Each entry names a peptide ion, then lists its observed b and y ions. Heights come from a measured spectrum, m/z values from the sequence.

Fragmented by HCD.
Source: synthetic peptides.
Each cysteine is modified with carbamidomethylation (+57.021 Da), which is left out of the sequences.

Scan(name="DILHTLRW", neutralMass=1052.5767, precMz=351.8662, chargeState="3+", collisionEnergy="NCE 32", mz_array=[712.389, 575.330, 474.282, 413.240, 361.198, 356.698, 229.118, 205.097], intensity_array=[127, 999, 221, 129, 110, 455, 47, 73], ion=["y5", "y4", "y3", "y6 2+", "y2", "y5 2+", "b2", "y1"])

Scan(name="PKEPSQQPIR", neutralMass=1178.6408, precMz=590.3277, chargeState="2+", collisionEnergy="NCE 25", mz_array=[1082.595, 1005.536, 954.500, 825.458, 795.400, 728.405, 667.341, 541.801, 513.314, 477.754, 413.233, 385.256, 364.706, 355.198, 226.155, 175.119], intensity_array=[33, 26, 578, 999, 45, 17, 16, 210, 19, 35, 18, 73, 12, 574, 451, 54], ion=["y9", "b9", "y8", "y7", "b7", "y6", "b6", "y9 2+", "y4", "y8 2+", "y7 2+", "y3", "y6 2+", "b3", "b2", "y1"])

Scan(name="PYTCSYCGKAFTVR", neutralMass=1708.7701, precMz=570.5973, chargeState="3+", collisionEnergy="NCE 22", mz_array=[938.488, 806.866, 778.457, 772.297, 725.334, 674.810, 609.234, 594.795, 593.341, 551.279, 522.303, 522.202, 469.747, 362.171, 261.123, 175.119], intensity_array=[13, 454, 26, 14, 999, 139, 12, 48, 68, 43, 40, 15, 15, 25, 214, 25], ion=["y8", "y13 2+", "y7", "b6", "y12 2+", "y11 2+", "b5", "y10 2+", "y5", "y9 2+", "y4", "b4", "y8 2+", "b3", "b2", "y1"])

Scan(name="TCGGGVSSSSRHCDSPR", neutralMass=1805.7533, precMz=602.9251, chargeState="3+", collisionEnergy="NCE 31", mz_array=[853.360, 816.828, 773.345, 744.834, 716.323, 687.813, 638.278, 594.762, 551.246, 359.204, 262.086], intensity_array=[80, 24, 999, 148, 82, 39, 200, 53, 35, 161, 135], ion=["y16 2+", "b16 2+", "y15 2+", "y14 2+", "y13 2+", "y12 2+", "y11 2+", "y10 2+", "y9 2+", "y3", "b2"])

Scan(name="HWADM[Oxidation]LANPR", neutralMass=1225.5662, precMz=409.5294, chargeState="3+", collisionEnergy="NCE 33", mz_array=[770.329, 717.371, 657.245, 570.336, 510.210, 457.252, 395.183, 386.215, 329.126, 324.146, 272.172, 255.608, 175.119, 136.589], intensity_array=[58, 10, 382, 295, 739, 999, 111, 548, 128, 391, 375, 28, 321, 9], ion=["b6", "y6", "b5", "y5", "b4", "y4", "b3", "y3", "b5 2+", "b2", "y2", "b4 2+", "y1", "y2 2+"])

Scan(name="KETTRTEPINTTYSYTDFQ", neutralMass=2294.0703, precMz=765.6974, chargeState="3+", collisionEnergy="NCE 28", mz_array=[1075.008, 1056.568, 1001.474, 943.960, 893.436, 846.432, 811.905, 768.389, 686.857, 636.333, 585.809, 528.788, 510.219, 409.172, 294.145, 147.076], intensity_array=[210, 40, 621, 98, 149, 89, 269, 183, 156, 60, 48, 33, 53, 42, 502, 999], ion=["b18 2+", "b9", "b17 2+", "b16 2+", "b15 2+", "b7", "b14 2+", "b13 2+", "b12 2+", "b11 2+", "b10 2+", "b9 2+", "y4", "y3", "y2", "y1"])

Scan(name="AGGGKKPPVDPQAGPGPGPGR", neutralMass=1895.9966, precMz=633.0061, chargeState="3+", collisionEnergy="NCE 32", mz_array=[1260.670, 990.512, 907.500, 893.459, 856.466, 792.473, 784.913, 765.400, 707.875, 694.363, 637.342, 630.838, 602.328, 566.809, 540.289, 495.759, 483.267, 454.253, 347.685, 319.174, 242.137, 186.087], intensity_array=[33, 599, 441, 157, 115, 62, 29, 537, 47, 473, 378, 70, 69, 88, 71, 999, 117, 173, 42, 161, 34, 26], ion=["b14", "y11", "b10", "y10", "y18 2+", "b9", "b18 2+", "y9", "b16 2+", "y8", "y7", "b14 2+", "b13 2+", "b12 2+", "y6", "y11 2+", "y5", "b10 2+", "y8 2+", "y7 2+", "y5 2+", "b3"])

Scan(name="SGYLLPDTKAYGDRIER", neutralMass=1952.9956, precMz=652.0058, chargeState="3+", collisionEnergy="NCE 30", mz_array=[979.496, 933.989, 905.478, 823.947, 767.405, 745.395, 710.863, 662.336, 604.823, 573.347, 554.299, 534.292, 490.251, 454.733, 421.208, 417.246, 308.124, 287.177, 175.119, 145.061], intensity_array=[4, 6, 24, 173, 282, 5, 999, 32, 123, 23, 8, 25, 8, 5, 114, 4, 242, 4, 39, 7], ion=["y8", "y16 2+", "y15 2+", "y14 2+", "y13 2+", "y6", "y12 2+", "y11 2+", "y10 2+", "y4", "y9 2+", "b5", "y8 2+", "y7 2+", "b4", "y3", "b3", "y4 2+", "y1", "b2"])

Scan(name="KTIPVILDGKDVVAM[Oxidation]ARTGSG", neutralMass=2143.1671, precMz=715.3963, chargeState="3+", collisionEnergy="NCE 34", mz_array=[1379.658, 1264.631, 1079.515, 964.488, 958.019, 901.477, 865.420, 852.951, 803.417, 766.351, 746.875, 695.314, 690.333, 652.439, 632.819, 590.850, 548.279, 477.242, 343.234, 230.150, 163.071], intensity_array=[118, 175, 349, 228, 78, 999, 581, 61, 253, 797, 219, 288, 64, 130, 96, 124, 275, 127, 484, 246, 65], ion=["y14", "y13", "y11", "y10", "y19 2+", "y18 2+", "y9", "y17 2+", "y16 2+", "y8", "y15 2+", "y7", "y14 2+", "b6", "y13 2+", "b11 2+", "y6", "y5", "b3", "b2", "y2"])

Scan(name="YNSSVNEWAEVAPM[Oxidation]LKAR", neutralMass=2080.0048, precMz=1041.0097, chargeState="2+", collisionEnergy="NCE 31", mz_array=[1530.773, 1416.730, 1287.688, 1101.609, 1051.448, 1030.571, 901.529, 858.941, 802.460, 794.332, 731.423, 644.348, 487.335, 374.251, 365.146, 278.114, 246.156, 175.119], intensity_array=[576, 224, 718, 999, 104, 706, 503, 125, 899, 259, 951, 91, 132, 261, 270, 668, 333, 420], ion=["y13", "y12", "y11", "y10", "b9", "y9", "y8", "y15 2+", "y7", "b7", "y6", "y11 2+", "y4", "y3", "b3", "b2", "y2", "y1"])

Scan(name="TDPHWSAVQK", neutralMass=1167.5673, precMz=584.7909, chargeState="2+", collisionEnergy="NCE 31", mz_array=[1022.469, 952.500, 894.410, 855.447, 795.342, 724.305, 718.388, 637.273, 534.267, 532.309, 476.754, 451.194, 445.277, 428.227, 398.175, 374.240, 314.135, 275.171, 217.082, 147.113], intensity_array=[22, 88, 85, 106, 76, 12, 423, 37, 21, 136, 999, 63, 30, 350, 12, 23, 9, 93, 58, 147], ion=["b9", "y8", "b8", "y7", "b7", "b6", "y6", "b5", "y9 2+", "y5", "y8 2+", "b4", "y4", "y7 2+", "b7 2+", "y3", "b3", "y2", "b2", "y1"])

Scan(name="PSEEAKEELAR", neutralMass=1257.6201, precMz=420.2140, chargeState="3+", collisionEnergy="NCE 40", mz_array=[945.500, 816.457, 745.420, 617.325, 581.291, 537.775, 488.283, 473.254, 443.177, 408.732, 373.214, 359.240, 314.135, 246.156, 185.092, 175.119], intensity_array=[250, 410, 390, 999, 93, 43, 608, 37, 97, 85, 104, 392, 75, 278, 160, 690], ion=["y8", "y7", "y6", "y5", "y10 2+", "y9 2+", "y4", "y8 2+", "b4", "y7 2+", "y6 2+", "y3", "b3", "y2", "b2", "y1"])

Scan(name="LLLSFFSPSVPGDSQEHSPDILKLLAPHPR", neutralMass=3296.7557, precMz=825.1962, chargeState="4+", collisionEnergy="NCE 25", mz_array=[1362.709, 1289.175, 1245.659, 1197.132, 1153.616, 1104.082, 1055.556, 1024.536, 1009.538, 986.842, 969.531, 957.831, 908.808, 859.786, 832.432, 830.775, 808.460, 803.489, 798.424, 769.413, 736.390, 728.935, 721.428, 690.405, 685.419, 579.380, 577.320, 574.360, 506.283, 466.295, 427.292, 386.589, 340.259, 272.172, 227.175, 175.119], intensity_array=[33, 45, 160, 38, 38, 999, 62, 60, 24, 100, 53, 104, 183, 419, 34, 724, 44, 93, 20, 83, 531, 28, 45, 92, 18, 28, 107, 46, 125, 28, 89, 14, 120, 30, 482, 10], ion=["y25 2+", "y24 2+", "y23 2+", "y22 2+", "y21 2+", "y20 2+", "y19 2+", "y28 3+", "b28 3+", "y27 3+", "y17 2+", "y26 3+", "y25 3+", "y24 3+", "b23 3+", "y23 3+", "b7", "y7", "y22 3+", "y21 3+", "y20 3+", "y13 2+", "b6", "y6", "y12 2+", "y10 2+", "y5", "b5", "y4", "y8 2+", "b4", "y10 3+", "b3", "y2", "b2", "y1"])